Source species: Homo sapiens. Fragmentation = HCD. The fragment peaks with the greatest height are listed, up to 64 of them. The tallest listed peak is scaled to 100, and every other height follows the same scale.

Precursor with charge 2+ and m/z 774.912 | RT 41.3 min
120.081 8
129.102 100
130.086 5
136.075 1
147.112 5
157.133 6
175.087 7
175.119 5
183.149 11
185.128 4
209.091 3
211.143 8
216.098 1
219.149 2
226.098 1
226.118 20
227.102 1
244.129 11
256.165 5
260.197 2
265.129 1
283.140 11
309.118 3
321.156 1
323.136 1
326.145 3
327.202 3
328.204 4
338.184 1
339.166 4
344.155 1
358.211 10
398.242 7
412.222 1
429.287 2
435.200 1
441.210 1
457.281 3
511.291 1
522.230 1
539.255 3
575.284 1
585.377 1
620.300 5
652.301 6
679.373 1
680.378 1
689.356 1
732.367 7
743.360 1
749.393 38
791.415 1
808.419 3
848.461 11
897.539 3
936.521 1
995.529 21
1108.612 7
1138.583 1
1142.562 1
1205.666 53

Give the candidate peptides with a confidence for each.
[+43.0058]-GDKPIFVPLSNYR
Posterior probability: 99%

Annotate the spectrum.
1205.666 (y10) | 749.393 (y6) | 995.529 (y8) | 848.461 (y7) | 358.211 (internal PIF) | 120.081 (immonium F) | 732.367 (y6-NH3) | 1108.612 (y9) | 175.119 (y1) | 326.145 (b3-H2O) | 457.281 (internal PIFV) | 539.255 (y4) | 522.230 (y4-NH3) | 321.156 (y2-NH3) | 435.200 (y3-NH3) | 344.155 (b3) | 575.284 (internal PLSNY) | 136.075 (immonium Y) | 441.210 (b4) | 338.184 (y2)

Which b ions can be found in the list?
b3 and b4.

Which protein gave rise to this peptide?
Napsin-A (NAPSA, O96009), residues 62 to 74.